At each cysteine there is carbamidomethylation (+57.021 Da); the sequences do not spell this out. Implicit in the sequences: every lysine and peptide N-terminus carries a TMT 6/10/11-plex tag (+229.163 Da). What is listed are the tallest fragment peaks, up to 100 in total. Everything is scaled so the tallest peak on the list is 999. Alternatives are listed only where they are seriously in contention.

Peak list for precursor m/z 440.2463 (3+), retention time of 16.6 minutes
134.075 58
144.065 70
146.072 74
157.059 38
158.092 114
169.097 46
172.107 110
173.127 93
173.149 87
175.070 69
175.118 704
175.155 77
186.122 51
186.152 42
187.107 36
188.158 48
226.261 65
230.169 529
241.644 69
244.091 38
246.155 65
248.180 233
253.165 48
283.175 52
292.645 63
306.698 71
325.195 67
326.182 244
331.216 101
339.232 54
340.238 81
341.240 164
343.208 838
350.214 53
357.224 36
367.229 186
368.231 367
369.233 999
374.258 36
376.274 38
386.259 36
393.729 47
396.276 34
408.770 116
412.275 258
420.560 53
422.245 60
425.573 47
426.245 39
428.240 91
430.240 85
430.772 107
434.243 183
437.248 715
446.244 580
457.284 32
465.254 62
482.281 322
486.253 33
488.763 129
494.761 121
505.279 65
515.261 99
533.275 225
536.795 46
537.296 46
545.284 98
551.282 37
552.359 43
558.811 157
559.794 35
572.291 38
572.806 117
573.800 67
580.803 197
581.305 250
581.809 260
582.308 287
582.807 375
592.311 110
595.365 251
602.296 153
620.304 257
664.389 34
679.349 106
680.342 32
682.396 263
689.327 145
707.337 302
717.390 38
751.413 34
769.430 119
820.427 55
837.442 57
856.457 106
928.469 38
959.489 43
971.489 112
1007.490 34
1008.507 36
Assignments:
y1+ 175.118
y2+ 246.155
y3+ 343.208
y3++ 172.107
y5++ 306.698
y6++ 350.214
y7++ 393.729
y8++ 437.248
y9++ 494.761
b1+ 331.216
b2+ 446.244
b3+ 533.275
b4+ 620.304
b5+ 707.337
b6+ 820.427
b7++ 488.763
b8++ 537.296
b9++ 572.806
y1-NH3+ 158.092
y3-H2O+ 325.195
y3-NH3+ 326.182
y4-NH3+ 482.281
y4-NH3++ 241.644
y5-NH3+ 595.365
y6-NH3+ 682.396
y7-NH3+ 769.430
y8-NH3+ 856.457
y9-NH3+ 971.489
y9-NH3++ 486.253
b3-H2O+ 515.261
b4-H2O+ 602.296
b5-H2O+ 689.327
b7-NH3+ 959.489
a3+ 505.279
a4+ 592.311
prec-H2O+++ 434.243
int SS-H2O 157.059
int PA 169.097
int SS 175.070
int SLR 357.224
intact tag 230.169
Candidate peptides: {"TDSSSLRPAR": "99%"}
Chemical formula: C51[13C]4H96N17[15N]O19
Explained intensity: 55%
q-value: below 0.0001
Residues the ladder does not order: none

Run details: Organism of origin: Homo sapiens. Conditions of this sample: strain: SaOS-2; material: osteosarcoma cells; tmt mix: MST4 overexpression and empty vector control, three replicates each. Cleaved with trypsin. Fragmentation was carried out by HCD, with Orbitrap Fusion as the instrument.